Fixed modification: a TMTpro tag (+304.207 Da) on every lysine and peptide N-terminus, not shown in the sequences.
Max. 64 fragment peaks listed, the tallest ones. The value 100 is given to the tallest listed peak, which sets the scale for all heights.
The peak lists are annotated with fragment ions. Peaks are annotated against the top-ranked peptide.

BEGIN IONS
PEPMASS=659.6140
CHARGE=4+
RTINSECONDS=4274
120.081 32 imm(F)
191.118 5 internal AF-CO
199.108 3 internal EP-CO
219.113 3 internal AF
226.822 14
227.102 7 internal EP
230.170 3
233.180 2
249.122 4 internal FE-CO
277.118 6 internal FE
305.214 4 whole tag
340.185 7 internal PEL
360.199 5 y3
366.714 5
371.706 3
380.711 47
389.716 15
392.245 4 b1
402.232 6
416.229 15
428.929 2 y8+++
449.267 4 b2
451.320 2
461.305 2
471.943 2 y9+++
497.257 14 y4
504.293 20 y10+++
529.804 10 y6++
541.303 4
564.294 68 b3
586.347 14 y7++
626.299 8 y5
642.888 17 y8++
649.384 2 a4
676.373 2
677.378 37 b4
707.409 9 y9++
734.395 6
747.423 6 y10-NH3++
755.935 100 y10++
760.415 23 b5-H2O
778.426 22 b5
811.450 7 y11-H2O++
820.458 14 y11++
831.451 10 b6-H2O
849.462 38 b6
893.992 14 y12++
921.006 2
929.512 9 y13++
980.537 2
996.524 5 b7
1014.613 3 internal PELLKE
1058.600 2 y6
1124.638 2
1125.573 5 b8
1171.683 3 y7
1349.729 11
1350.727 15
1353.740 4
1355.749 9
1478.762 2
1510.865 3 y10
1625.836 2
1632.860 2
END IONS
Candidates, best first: {"SGDLTAFEPELLKEHNAR": 0.99}
Modified residues: only the fixed ones | Chemical formula: C104[13C]14H189N27[15N]4O36 | Mass error: +0.2 ppm | Matched intensity: 76% | Backbone bonds with an ion: 15 of 17 | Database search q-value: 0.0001 | Order taken from the database: N16-R18

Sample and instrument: Digestion enzyme: trypsin. Acquisition instrument: Orbitrap Fusion Lumos.